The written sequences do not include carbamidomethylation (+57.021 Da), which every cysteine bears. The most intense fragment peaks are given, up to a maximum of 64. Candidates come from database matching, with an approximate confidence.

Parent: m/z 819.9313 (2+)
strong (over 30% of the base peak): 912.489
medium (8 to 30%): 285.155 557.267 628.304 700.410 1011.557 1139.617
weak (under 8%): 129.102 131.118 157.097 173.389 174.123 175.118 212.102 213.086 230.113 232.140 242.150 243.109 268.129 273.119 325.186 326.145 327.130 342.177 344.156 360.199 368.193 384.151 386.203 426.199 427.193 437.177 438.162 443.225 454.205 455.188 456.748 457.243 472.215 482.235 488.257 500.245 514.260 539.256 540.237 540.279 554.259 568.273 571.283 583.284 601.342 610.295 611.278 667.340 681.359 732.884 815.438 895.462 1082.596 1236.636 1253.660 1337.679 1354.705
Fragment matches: y1+ +R 175.118 | y2+ +G 232.140 | y3+ +Q 360.199 | y4+ +Q 488.257 | y5+ +L 601.342 | y6+ +V 700.410 | y7+ +D 815.438 | y8+ +P 912.489 | y8++ 456.748 | y9+ +V 1011.557 | y10+ +A 1082.596 | y11+ +G 1139.617 | y12+ +N 1253.660 | y13+ +T 1354.705 | b1+ +(+43.01)-L 157.097 | b2+ +Q 285.155 | b3+ +T 386.203 | b4+ +N 500.245 | b5+ +G 557.267 | b6+ +A 628.304 | y8-NH3+ 895.462 | y12-NH3+ 1236.636 | y13-NH3+ 1337.679 | y14-H2O++ 732.884 | b2-NH3+ 268.129 | b3-H2O+ 368.193 | b4-H2O+ 482.235 | b5-H2O+ 539.256 | b5-NH3+ 540.237 | b6-H2O+ 610.295 | b6-NH3+ 611.278 | a1+ 129.102 | QT-H2O internal 212.102 | PD internal 213.086 | QT internal 230.113 | LQ internal 242.150 | NGA internal 243.109 | TNG internal 273.119 | GAVP internal 325.186 | QTN-H2O internal 326.145 | NGAV internal 342.177 | QTN internal 344.156 | PDVLQQ internal 681.359
Hits: {"(+43.01)-LQTNGAVPDVLQQGR": "more likely than not, 75%"}

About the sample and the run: Label-free metaproteomics of stool microbes from healthy volunteers and ulcerative colitis patients, run in parallel with 16S rRNA sequencing, to find proteins differing between the groups. A subset of samples was also enriched with a biotinylated fluorophosphonate probe to profile active serine hydrolases. The sample: organism: human gut microbiota; material: fecal microbes (stool). Digestion protease: trypsin. Run on Orbitrap Fusion, fragmented with HCD.